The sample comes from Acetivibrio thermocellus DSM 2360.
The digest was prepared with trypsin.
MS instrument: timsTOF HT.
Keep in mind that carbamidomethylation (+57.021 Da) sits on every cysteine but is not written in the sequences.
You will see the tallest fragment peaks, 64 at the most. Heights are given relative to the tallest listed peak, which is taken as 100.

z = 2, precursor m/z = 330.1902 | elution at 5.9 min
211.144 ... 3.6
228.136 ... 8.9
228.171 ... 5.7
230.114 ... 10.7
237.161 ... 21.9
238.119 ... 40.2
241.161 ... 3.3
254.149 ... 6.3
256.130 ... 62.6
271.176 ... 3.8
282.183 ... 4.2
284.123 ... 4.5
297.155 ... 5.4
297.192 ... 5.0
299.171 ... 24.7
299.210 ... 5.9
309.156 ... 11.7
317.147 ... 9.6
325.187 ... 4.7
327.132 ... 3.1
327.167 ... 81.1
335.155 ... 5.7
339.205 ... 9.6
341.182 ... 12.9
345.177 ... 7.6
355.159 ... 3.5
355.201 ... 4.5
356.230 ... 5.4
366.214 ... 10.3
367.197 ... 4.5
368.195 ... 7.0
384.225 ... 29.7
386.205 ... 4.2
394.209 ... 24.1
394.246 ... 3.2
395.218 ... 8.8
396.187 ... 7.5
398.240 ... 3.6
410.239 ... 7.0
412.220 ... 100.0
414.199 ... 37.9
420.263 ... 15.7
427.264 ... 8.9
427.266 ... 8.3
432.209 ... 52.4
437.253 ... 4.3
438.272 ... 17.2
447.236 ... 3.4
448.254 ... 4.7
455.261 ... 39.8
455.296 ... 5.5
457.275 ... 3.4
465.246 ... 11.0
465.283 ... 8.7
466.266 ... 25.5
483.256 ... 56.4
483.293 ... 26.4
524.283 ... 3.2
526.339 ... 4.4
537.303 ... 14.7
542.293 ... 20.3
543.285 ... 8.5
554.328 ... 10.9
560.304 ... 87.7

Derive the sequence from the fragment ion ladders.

For precursor m/z 330.1902 and charge 2+: neutral mass 658.366 Da.

Here is the y series, read from the C-terminus and starting from water plus a proton (19.018):
y(n) 335.155: +316.137 = maybe C(+57.02) + R; order not shown
y(n) 432.209: +97.054 = P
y(n) 560.304: +128.095 = K
Step from the last y ion to MH+: 99.07 = V

The b series goes from the N-terminus, and its starting value is a proton (1.007):
b2 228.171: +227.164 = maybe K + V; order not shown
b(n) 483.293: +255.122 = a stretch that the mass alone does not identify
b(n) 554.328: +71.035 = A
(MH+ - H2O) less the final b ion: 87.03 = S

The complement of y 335.155 lies 158.07 from b 483.293: maybe A + S, or G + T; order not shown

That gives VKP<gap 158.07>AS; these steps do not settle the rest.

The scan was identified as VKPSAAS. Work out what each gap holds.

- SA: calculated 158.069, observed 158.07
The peptide's calculated mass is 658.365 Da.

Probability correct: 98%
Assigned peaks: 211.144: b2-NH3 | 228.171: b2 | 230.114: y3-H2O | 238.119: int. PSA-H2O | 256.130: int. PSA | 317.147: y4-H2O | 327.167: int. PSAA | 335.155: y4 | 384.225: int. KPSA | 394.246: b4-H2O | 414.199: y5-H2O | 432.209: y5 | 455.296: a5 | 465.283: b5-H2O | 466.266: b5-NH3 | 483.293: b5 | 526.339: a6 | 537.303: b6-NH3 | 542.293: y6-H2O | 554.328: b6 | 560.304: y6